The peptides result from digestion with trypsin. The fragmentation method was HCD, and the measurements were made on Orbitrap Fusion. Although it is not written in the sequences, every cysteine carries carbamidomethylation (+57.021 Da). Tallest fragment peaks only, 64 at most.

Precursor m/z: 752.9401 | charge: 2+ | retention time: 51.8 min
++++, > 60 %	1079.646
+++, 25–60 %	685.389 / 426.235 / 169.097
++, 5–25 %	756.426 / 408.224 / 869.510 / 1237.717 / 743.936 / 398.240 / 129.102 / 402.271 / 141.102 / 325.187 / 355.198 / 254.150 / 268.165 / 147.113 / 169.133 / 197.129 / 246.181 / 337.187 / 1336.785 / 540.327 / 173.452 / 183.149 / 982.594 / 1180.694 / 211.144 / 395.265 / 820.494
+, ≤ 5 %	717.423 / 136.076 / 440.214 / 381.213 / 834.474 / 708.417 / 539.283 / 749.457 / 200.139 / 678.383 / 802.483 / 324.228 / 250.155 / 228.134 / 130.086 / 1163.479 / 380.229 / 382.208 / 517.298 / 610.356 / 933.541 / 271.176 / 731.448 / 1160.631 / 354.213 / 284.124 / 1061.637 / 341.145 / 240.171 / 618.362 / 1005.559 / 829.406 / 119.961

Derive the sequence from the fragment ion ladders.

Precursor neutral mass is 1503.866 Da (m/z 752.9401, charge state 2+).

y ions, from the C-terminus, starting at water plus a proton (19.018):
y1 147.113: +128.095 = K
y2 246.181: +99.068 = V
y(n) 402.271: +156.090 = a mass that would fit R, or G + V
y(n) 517.298: +115.027 = D
y(n) 685.389: +168.091 = a mass that would fit A + P
y(n) 756.426: +71.037 = A
y(n) 869.510: +113.084 = L/I
y(n) 982.594: +113.084 = L/I
y(n) 1079.646: +97.052 = P
y(n) 1180.694: +101.048 = T
y(n) 1237.717: +57.023 = G
y(n) 1336.785: +99.068 = V
What is left from the last y ion to MH+: 168.09 = a mass that would fit A + P

b series from the N-terminal end, starting value H+ (1.007):
b2 169.097: +168.090 = a mass that would fit A + P
b3 268.165: +99.068 = V
b4 325.187: +57.022 = G
b5 426.235: +101.048 = T
b(n) 749.457: +323.222 = a gap, not read here
b(n) 820.494: +71.037 = A
b(n) 1160.631: +340.137 = a gap, not read here
What remains between the final b ion and the whole peptide (MH+, less water)? 326.23 = a gap, not read here

Given the precursor mass, the b ion at 1160.631 and the y ion at 402.271 break bonds that are 57.02 apart: G
Given the precursor mass, the b ion at 1160.631 and the y ion at 246.181 break bonds that are 99.07 apart: V

Together the steps give [168.090]VGTPLLA[168.091]DGVVK, with each open stretch written as its mass. Mass does not tell L from I, so L stands for either.

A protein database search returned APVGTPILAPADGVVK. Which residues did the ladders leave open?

168.090: AP, 168.090 by calculation
168.091: PA, 168.090 by calculation
Peptide mass: 1503.866 Da (calculated).

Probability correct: 0.99
Identified fragments: y1-H2O 129.10, y1-NH3 130.09, a2 141.10, y1 147.11, b2 169.10, internal PV-CO 169.13, internal PI-CO 183.15, internal PV 197.13, internal PI 211.14, a3 240.17, y2 246.18, b3-H2O 250.16, internal PVG 254.15, b3 268.17, internal PAD 284.12, internal PIL 324.23, b4 325.19, internal PADG 341.15, internal PVGT 355.20, internal PILA 395.27, a5 398.24, y4 402.27, b5-H2O 408.22, b5 426.24, internal PADGV 440.21, y5 517.30, internal PADGVV 539.28, y11++ 540.33, y13-H2O++ 610.36, b7-H2O 618.36, y7 685.39, y15-H2O++ 708.42, y15++ 717.42, b8-H2O 731.45, prec-H2O++ 743.94, b8 749.46, y8 756.43, b9-H2O 802.48, b9 820.49, y9 869.51, y10 982.59, y11-H2O 1061.64, y11 1079.65, b13 1160.63, y12 1180.69, y13 1237.72, y14 1336.79